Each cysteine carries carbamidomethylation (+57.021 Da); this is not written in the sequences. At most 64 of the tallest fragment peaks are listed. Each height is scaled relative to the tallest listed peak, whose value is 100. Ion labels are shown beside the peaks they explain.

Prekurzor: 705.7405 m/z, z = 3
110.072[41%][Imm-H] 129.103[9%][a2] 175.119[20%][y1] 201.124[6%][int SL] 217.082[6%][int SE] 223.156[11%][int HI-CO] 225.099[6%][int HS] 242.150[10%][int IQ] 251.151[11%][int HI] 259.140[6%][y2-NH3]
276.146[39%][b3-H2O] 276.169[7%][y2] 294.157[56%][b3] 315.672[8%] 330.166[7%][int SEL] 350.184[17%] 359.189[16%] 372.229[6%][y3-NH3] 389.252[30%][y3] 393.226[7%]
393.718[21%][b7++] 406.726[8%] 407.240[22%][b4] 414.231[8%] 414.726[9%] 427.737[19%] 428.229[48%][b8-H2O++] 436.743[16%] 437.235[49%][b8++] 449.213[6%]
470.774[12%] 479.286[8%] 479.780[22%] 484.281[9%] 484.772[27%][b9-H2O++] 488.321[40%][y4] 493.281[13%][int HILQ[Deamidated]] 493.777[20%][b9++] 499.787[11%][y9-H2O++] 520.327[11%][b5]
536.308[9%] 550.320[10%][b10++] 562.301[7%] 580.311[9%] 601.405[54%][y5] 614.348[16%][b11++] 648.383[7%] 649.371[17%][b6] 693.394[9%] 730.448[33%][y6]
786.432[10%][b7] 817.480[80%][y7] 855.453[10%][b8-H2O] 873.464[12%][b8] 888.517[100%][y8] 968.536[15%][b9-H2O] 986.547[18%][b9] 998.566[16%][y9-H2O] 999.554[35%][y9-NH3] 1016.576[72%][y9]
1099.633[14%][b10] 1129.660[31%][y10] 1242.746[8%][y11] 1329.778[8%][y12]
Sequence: GVHILQ[Deamidated]HSLIQASELVLTR [0.99]
Molecular formula: C94H159N27O28
Error: +7.0 ppm
Explained intensity: 84%
Protein match: KICSTOR complex protein kaptin (KPTN, Q9Y664)
Precursor neutral mass: 2114.200 Da
Residues the ladder does not order: G1-H3

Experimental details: Sample: Homo sapiens. Peptides were produced with trypsin as the protease. How were the ions fragmented? By HCD.